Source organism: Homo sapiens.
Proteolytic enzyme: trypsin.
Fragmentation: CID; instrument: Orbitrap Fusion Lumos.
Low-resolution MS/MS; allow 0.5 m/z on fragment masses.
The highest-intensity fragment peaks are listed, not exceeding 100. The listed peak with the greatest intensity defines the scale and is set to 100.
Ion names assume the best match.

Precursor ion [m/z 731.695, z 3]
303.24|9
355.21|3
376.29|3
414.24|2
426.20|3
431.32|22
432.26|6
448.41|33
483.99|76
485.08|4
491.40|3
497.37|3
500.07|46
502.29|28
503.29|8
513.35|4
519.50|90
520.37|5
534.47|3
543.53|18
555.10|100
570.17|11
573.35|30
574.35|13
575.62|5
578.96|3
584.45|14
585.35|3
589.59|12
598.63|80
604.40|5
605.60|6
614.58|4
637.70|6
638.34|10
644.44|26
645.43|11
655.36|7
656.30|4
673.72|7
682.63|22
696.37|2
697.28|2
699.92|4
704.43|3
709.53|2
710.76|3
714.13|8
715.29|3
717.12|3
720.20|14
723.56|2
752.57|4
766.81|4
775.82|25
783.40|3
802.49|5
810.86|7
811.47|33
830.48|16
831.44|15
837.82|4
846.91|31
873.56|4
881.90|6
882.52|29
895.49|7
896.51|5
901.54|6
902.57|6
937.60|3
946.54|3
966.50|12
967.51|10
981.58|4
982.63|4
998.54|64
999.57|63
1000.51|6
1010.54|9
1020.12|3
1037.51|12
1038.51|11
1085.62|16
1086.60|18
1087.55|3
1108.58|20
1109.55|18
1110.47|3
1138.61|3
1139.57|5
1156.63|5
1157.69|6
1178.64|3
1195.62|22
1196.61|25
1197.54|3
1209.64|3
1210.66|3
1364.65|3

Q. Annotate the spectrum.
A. 303.24 y2 +QR | 431.32 y3 +Q | 502.29 y4 +A | 573.35 y5 +A | 644.44 y6 +A | 830.48 y7 +W | 901.54 y8 +A | 998.54 y9 +P | 500.07 y9++ | 1085.62 y10 +S | 543.53 y10++ | 1156.63 y11 +A | 578.96 y11++ | 604.40 b4 | 895.49 b6 +QY | 966.50 b7 +A | 483.99 b7++ | 1037.51 b8 +A | 519.50 b8++ | 1108.58 b9 +A | 555.10 b9++ | 1195.62 b10 +S | 598.63 b10++ | 682.63 b12++ +PA | 775.82 b13++ +W | 846.91 b15++ +AA | 414.24 y3-NH3 | 981.58 y9-NH3 | 1138.61 y11-H2O | 1209.64 y12-H2O | 1210.66 y12-NH3 | 589.59 b10-H2O++ | 448.41 a2 or b6++ | 432.26 y3 M+1 | 503.29 y4 M+1 | 574.35 y5 M+1 | 645.43 y6 M+1 | 967.51 b7 M+1

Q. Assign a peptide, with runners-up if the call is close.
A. (+229.16)-DMGAQYAAASPAWAAAQQR - almost certain

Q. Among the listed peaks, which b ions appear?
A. b4, b6, b7, b8, b9, b10, b12, b13 and b15.

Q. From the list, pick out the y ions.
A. y2, y3, y4, y5, y6, y7, y8, y9, y10 and y11.

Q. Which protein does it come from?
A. AT-rich interactive domain-containing protein 1B (ARID1B, Q8NFD5), residues 561 to 579.